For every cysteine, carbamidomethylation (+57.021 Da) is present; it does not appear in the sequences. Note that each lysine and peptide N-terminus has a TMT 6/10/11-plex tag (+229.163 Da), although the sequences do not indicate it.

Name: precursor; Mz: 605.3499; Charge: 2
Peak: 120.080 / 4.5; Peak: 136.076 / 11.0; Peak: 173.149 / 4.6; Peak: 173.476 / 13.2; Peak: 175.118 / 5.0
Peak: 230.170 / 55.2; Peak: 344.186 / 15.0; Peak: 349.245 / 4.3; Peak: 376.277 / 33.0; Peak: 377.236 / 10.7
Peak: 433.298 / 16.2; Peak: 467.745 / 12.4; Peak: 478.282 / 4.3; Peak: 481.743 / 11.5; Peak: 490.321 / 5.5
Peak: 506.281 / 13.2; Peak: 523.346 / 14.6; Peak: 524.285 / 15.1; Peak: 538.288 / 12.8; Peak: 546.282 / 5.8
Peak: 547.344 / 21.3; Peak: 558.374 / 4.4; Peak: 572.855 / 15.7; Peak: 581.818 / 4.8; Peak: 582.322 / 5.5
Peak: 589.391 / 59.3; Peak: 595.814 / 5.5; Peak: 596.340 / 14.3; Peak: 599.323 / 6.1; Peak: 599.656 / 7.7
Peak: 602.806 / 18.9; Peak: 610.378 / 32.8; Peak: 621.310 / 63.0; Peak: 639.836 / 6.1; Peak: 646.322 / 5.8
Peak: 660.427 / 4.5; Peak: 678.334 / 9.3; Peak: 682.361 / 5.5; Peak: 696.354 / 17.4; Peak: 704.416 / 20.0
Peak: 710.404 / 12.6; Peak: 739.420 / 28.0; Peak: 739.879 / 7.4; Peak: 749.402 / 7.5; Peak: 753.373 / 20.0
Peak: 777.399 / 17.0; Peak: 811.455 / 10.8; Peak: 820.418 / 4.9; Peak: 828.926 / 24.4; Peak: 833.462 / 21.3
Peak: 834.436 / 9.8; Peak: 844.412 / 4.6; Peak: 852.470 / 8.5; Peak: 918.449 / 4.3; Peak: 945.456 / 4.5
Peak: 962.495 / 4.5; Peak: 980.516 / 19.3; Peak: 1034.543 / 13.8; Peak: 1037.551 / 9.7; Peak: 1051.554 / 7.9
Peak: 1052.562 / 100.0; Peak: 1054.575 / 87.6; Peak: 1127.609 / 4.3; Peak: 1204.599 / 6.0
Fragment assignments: y1+ +K at 376.28, y2+ +G at 433.30, y4+ +GV at 589.39, y5+ +D at 704.42, y6+ +E at 833.46, b1+ +F at 377.24, b2+ +E at 506.28, b3+ +D at 621.31, b4+ +G at 678.33, b5+ +V at 777.40, b6+ +G at 834.44, a1+ at 349.25, a2+ at 478.28, a5+ at 749.40, parent-H2O++ at 596.34, Imm-F at 120.08, whole tag at 230.17
What it could be:
* FEDGVGK (confidence 0.99)
PTMs: only the fixed ones | Stretches of unproven order: none

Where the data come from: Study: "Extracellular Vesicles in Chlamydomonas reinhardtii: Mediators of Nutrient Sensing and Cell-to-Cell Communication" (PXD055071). Species sampled: Chlamydomonas reinhardtii. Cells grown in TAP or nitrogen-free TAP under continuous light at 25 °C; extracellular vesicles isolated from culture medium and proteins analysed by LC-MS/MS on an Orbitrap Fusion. Experimental condition: material: extracellular vesicles from culture medium. Enzyme: trypsin. Fragmentation by HCD; spectra measured on Orbitrap Fusion.